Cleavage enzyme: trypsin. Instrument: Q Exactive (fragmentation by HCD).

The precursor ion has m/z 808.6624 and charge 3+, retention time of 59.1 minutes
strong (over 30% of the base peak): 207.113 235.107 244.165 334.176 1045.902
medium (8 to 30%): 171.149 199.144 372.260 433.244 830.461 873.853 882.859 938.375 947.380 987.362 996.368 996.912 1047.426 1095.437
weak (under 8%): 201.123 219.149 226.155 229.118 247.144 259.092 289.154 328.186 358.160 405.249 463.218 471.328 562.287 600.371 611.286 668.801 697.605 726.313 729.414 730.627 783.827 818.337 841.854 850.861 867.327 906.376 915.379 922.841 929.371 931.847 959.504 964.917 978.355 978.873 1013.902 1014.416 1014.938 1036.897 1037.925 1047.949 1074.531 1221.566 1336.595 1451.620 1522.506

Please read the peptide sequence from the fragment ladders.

The 3+ precursor ion, m/z 808.6624, has neutral mass 2422.965 Da.

y ladder, starting at 19.018 for water plus a proton, read from the C-terminus:
y2 244.165: +225.147 = possibly K + P (order not shown)
y3 372.260: +128.095 = K
y4 471.328: +99.068 = V
y5 600.371: +129.043 = E
y6 729.414: +129.043 = E
y7 830.461: +101.047 = T
y8 959.504: +129.043 = E
y9 1074.531: +115.027 = D
y10 1221.566: +147.035 = M(+15.99)
y11 1336.595: +115.029 = D
y12 1451.620: +115.025 = D
Step from the last y ion to MH+: 972.35 = residues left unassigned

b ladder (N-terminus first), start = proton (1.007):
b2 235.107: +234.100 = possibly A + Y, or F + S, or H + P (order not shown)
b3 334.176: +99.069 = V
b4 433.244: +99.068 = V
b5 562.287: +129.043 = E

The complement of y 1451.620 lies 411.07 from b 562.287: residues left unassigned

These singly charged ions give only part of the sequence: <gap 234.100>VVE<gap 411.07>DDM(+15.99)DETEEVK<gap 225.147>.

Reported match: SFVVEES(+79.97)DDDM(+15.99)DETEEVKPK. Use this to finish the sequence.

SF accounts for the 234.100 gap (calc. 234.100).
ES(+79.97)D accounts for the 411.07 gap (calc. 411.068).
PK accounts for the 225.147 gap (calc. 225.148).
The peptide's calculated mass is 2422.961 Da.

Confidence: confident, 99%
Fragment ions:
171.15 internal VV-CO
199.14 internal VV
201.12 internal VE-CO
207.11 a2
219.15 internal FV-CO
226.16 y2-H2O
229.12 internal VE
235.11 b2
244.17 y2
247.14 internal FV
259.09 internal EE
328.19 internal VVE
334.18 b3
358.16 internal VEE
372.26 y3
405.25 a4
433.24 b4
471.33 y4
562.29 b5
600.37 y5
611.29 y10^2
668.80 y11^2
697.61 y17^3
726.31 y12^2
729.41 y6
730.63 y18^3
783.83 y13^2
818.34 y14-H3PO4^2
830.46 y7
867.33 y14^2
882.86 y15-H3PO4^2
922.84 y15-H2O^2
931.85 y15^2
947.38 y16-H3PO4^2
959.50 y8
987.36 y16-H2O^2
996.37 y16^2
996.91 y17-H3PO4^2
1013.90 y17-CH4SO^2
1036.90 y17-H2O^2
1045.90 y17^2
1074.53 y9
1095.44 y18^2
1221.57 y10
1336.60 y11
1451.62 y12